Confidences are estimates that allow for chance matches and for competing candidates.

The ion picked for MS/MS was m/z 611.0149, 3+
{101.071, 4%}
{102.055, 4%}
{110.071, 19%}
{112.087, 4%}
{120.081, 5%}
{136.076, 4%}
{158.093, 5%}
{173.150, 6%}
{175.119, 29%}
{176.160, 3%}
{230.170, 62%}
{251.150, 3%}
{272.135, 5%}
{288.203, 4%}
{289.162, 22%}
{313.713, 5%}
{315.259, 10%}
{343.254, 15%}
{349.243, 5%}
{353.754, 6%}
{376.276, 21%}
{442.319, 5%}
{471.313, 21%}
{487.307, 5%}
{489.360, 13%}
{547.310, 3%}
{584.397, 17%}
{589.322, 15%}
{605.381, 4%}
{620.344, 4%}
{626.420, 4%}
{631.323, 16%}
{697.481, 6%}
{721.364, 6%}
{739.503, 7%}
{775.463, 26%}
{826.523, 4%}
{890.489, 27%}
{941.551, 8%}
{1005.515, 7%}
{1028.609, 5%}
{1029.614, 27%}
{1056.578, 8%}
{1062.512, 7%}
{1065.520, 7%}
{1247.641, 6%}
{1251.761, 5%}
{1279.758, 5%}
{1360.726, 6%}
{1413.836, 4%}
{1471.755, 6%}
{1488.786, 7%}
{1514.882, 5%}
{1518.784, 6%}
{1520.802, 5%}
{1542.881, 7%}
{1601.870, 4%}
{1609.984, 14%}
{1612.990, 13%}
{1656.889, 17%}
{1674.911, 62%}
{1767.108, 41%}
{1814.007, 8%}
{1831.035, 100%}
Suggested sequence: (tmt)-LQLLEDDK(tmt)ENR
Posterior probability: 0.99
Modified residues: a TMT 6/10/11-plex tag on the N-terminus and a TMT 6/10/11-plex tag on K8; Molecular formula: C73[13C]8H137N19[15N]2O26; Monoisotopic mass: 1830.0253 Da; Precursor error: -1.3 ppm; Backbone bonds with an ion: 10 of 10; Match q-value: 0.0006; Protein: Poly [ADP-ribose] polymerase 1 (PARP1, P09874); Neutral mass: 1830.023 Da
Ion assignments: 1831.035: precursor, 230.170: cleaved tag, 175.119: y1, 890.489: y5, 775.463: y4, 289.162: y2, 471.313: b2, 584.397: b3, 343.254: b1, 315.259: a1, 1056.578: b7, 941.551: b6, 1488.786: y10, 1005.515: y6, 1542.881: b9, 1360.726: y9, 697.481: b4, 1247.641: y8, 1471.755: y10-17, 1514.882: a9, 272.135: y2-17, 158.093: y1-17, 112.087: Imm-R-17, 1413.836: b8, 101.071: Imm-Q, 102.055: Imm-E, 826.523: b5

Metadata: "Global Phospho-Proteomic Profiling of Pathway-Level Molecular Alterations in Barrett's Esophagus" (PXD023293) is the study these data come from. Source species: Homo sapiens. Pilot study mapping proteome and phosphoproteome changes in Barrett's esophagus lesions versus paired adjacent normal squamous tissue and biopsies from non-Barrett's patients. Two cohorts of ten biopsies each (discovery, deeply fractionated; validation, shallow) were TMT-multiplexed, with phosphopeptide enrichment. Sample conditions: material: esophageal biopsy; multiplexed: Barrett's esophagus, paired adjacent normal and non-Barrett's control biopsies. The proteins underwent trypsin digestion. The instrument was Q Exactive HF-X. The software merged each recognised isotope cluster into one peak at charge 1.